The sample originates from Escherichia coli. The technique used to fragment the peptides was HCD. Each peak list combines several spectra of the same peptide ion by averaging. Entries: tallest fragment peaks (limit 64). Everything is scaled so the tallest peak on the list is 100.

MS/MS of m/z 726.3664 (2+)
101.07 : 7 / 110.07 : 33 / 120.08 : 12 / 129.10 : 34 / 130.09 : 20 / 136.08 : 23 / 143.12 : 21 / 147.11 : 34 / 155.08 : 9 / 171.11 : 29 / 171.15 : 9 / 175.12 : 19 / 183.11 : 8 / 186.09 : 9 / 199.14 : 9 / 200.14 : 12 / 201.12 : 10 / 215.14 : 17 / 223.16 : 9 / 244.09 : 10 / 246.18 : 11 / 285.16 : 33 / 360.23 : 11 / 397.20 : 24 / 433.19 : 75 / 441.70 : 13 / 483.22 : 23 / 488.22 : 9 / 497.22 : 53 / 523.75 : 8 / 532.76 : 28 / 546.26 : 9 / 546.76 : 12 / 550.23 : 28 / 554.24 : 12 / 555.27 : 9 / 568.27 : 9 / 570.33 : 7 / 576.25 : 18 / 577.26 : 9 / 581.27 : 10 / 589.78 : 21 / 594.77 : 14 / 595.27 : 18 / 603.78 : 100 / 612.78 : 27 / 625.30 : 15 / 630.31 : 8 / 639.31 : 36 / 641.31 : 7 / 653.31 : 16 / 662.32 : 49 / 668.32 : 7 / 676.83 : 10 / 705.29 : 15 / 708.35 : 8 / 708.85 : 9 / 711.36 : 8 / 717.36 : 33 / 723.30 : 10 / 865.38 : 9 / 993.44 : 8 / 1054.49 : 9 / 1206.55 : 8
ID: VANLGSLGDQVNVK and a potassium ion in place of a proton (+37.956 Da), position not fixed by the fragments, near certain
Protein match: Large ribosomal subunit protein bL9 (rplI, P0A7R1); Position in protein: 9-22; Protein's organism: Escherichia coli
Fragment annotation:
147.11 y1
246.18 y2
360.23 y3
1054.49 y10
641.31 y12^2
676.83 y13^2
171.11 b2
285.16 b3
865.38 b9
993.44 b10
1206.55 b12
129.10 y1-H2O
130.09 y1-NH3
570.33 y5-NH3
723.30 y6-NH3
668.32 y13-NH3^2
143.12 a2
717.36 precursor-H2O^2
101.07 imm. Q